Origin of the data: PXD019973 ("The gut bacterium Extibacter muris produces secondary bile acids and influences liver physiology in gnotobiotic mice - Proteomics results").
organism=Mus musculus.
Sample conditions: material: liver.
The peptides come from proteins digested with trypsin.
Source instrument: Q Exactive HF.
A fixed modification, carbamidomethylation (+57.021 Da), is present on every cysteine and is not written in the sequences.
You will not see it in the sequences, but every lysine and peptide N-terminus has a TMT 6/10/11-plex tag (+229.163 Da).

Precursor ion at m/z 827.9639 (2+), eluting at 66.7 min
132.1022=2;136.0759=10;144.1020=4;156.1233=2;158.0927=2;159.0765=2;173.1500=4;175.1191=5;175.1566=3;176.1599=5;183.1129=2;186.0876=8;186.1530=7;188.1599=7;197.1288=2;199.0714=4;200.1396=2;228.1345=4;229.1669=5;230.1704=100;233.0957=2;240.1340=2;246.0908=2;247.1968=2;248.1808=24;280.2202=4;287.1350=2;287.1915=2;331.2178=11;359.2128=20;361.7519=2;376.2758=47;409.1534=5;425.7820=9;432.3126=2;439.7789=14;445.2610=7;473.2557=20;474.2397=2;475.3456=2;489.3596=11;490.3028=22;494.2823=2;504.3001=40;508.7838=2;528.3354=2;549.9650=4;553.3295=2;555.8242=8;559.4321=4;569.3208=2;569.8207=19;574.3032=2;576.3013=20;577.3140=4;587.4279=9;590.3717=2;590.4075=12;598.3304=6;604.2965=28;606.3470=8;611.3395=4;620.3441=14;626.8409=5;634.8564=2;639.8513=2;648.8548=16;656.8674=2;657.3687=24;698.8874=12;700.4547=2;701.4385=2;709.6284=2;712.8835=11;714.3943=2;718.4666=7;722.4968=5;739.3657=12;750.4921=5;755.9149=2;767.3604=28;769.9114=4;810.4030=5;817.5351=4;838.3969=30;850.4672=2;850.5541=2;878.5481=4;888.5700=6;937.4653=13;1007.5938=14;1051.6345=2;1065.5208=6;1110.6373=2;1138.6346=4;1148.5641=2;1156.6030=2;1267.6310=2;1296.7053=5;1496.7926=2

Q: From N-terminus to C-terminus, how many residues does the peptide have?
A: The peptide is 10 residues long.

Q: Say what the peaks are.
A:
- Imm-Y, 136.0759
- cleaved tag, 230.1704
- a_1, 331.2178
- b_1, 359.2128
- y_1, 376.2758
- NMY internal, 409.1534
- a_2, 445.2610
- b_2, 473.2557
- y_2, 489.3596
- a_3, 576.3013
- y_3, 590.4075
- b_3, 604.2965
- y_9-H2O^2+, 639.8513
- y_4-H2O, 700.4547
- y_4-NH3, 701.4385
- y_4, 718.4666
- a_4, 739.3657
- b_4, 767.3604
- a_5, 810.4030
- y_5, 817.5351
- b_5, 838.3969
- y_6, 888.5700
- b_6, 937.4653
- y_7, 1051.6345
- b_7, 1065.5208
- b_8-H2O, 1148.5641

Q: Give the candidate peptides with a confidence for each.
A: ENMYAVQTLK
Confidence in the match: confident, 99%

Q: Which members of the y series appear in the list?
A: y1, y2, y3, y4, y5, y6 and y7.